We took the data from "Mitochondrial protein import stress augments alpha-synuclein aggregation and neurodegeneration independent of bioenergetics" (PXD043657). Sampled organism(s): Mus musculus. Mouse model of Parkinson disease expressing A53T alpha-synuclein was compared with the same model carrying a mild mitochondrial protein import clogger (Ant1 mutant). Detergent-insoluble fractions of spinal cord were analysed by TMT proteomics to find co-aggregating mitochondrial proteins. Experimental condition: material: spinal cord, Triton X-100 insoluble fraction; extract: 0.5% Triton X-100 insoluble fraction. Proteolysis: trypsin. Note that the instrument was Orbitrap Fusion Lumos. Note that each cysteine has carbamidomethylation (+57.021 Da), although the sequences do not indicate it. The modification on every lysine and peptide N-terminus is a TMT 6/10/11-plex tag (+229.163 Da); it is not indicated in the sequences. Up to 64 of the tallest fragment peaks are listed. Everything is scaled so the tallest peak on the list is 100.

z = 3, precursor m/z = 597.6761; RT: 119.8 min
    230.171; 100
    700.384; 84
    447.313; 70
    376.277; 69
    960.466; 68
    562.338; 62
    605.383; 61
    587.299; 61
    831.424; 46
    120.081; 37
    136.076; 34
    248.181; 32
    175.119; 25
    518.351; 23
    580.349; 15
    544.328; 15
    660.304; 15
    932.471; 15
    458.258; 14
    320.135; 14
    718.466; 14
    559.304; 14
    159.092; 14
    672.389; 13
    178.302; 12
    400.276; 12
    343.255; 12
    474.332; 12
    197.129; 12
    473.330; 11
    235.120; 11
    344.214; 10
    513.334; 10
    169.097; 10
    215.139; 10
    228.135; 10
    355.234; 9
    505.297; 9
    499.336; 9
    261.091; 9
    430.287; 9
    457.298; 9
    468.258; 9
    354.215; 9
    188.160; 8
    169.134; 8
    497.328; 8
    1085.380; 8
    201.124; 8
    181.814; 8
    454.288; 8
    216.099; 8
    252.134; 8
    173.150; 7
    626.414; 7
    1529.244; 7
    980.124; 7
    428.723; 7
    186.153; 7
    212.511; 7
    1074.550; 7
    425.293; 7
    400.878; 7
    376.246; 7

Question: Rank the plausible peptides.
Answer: NNEIMELLSAAK - confident, 99%

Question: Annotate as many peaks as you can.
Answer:
- y_1, 376.277
- y_2, 447.313
- y_3, 518.351
- y_4, 605.383
- y_5, 718.466
- b_1, 344.214
- b_2, 458.258
- b_3, 587.299
- b_4, 700.384
- b_5, 831.424
- b_6, 960.466
- y_2-NH3, 430.287
- a_3, 559.304
- a_4, 672.389
- a_6, 932.471
- internal LS, 201.124
- internal ME, 261.091
- tag ion, 230.171

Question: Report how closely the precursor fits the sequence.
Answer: The mass error is +2.8 ppm, as the calculated m/z is 597.6744.

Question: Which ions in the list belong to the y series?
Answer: y1, y2, y3, y4 and y5.

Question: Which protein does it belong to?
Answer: Ankyrin repeat- and BTB/POZ domain-containing protein 3 (Abtb3, Q6GQW0), residues 997 to 1008.

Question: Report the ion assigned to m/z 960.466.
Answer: The identity of the m/z 960.466 peak is b_6: the first 6 residues (NNEIME), charge 1+.